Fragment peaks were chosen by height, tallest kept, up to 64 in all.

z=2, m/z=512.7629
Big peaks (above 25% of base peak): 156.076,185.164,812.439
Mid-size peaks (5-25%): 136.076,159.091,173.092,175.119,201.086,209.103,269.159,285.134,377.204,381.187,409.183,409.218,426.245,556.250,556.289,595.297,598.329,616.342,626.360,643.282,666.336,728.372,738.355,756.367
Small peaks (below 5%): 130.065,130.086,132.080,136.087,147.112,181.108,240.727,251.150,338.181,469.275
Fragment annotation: 156.076 = y1; 173.092 = a2; 181.108 = int(AH-CO); 201.086 = b2; 209.103 = int(AH); 251.150 = y2-H2O; 269.159 = y2; 285.134 = int(HF); 377.204 = y6^2; 381.187 = a4; 409.183 = b4; 469.275 = y4; 556.250 = b5; 598.329 = y5-H2O; 616.342 = y5; 643.282 = b6; 728.372 = a7; 738.355 = b7-H2O; 756.367 = b7
Best hit: AEAHFSLIH
Estimated confidence: 99%
PTMs: none
Formula: C47H69N13O13
Mass error: -2.5 ppm
Share of listed intensity explained: 59%
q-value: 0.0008
Protein match: Myosin-2 (Myh2, G3UW82)
Protein positions: 576-584
Organism: Mus musculus
Observed mass: 1023.511 Da
Peptide ends: one end was not made by the enzyme
Stretches of unproven order: A1-E2

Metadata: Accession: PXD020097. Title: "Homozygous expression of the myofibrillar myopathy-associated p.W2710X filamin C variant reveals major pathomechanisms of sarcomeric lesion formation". Sample origin: Mus musculus. Proteins were subjected to digestion with trypsin. These spectra were measured on Q Exactive.